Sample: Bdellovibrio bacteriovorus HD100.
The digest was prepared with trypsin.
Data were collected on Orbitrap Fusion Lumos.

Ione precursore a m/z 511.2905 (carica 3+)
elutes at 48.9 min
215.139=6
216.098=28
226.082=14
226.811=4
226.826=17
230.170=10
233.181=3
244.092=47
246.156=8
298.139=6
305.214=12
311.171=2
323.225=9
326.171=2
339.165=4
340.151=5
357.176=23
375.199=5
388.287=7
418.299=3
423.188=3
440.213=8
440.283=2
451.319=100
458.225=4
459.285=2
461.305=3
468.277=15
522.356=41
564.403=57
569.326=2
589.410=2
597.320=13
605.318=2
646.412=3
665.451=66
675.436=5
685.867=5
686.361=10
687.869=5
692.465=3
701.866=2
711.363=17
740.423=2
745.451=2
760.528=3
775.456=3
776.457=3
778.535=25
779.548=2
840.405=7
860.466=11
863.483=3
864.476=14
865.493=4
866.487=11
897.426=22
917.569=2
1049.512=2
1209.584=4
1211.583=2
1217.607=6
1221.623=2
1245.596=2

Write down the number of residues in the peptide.
The peptide is 8 residues long.

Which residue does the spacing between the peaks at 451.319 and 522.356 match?
Spacing 71.037 -> alanine (A), residue mass 71.037.

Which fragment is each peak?
451.32 is y1 | 522.36 is y2 | 692.47 is y4 | 468.28 is b1 | 597.32 is b2 | 711.36 is b3 | 840.41 is b4 | 897.43 is b5 | 675.44 is y4-NH3 | 440.28 is a1 | 569.33 is a2 | 305.21 is whole tag

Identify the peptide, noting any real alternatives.
(+304.21)-YENEGIAK(+304.21), probability 99%

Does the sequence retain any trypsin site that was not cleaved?
Missed sites: 0.

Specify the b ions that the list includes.
b1, b2, b3, b4 and b5.

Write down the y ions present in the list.
y1, y2 and y4.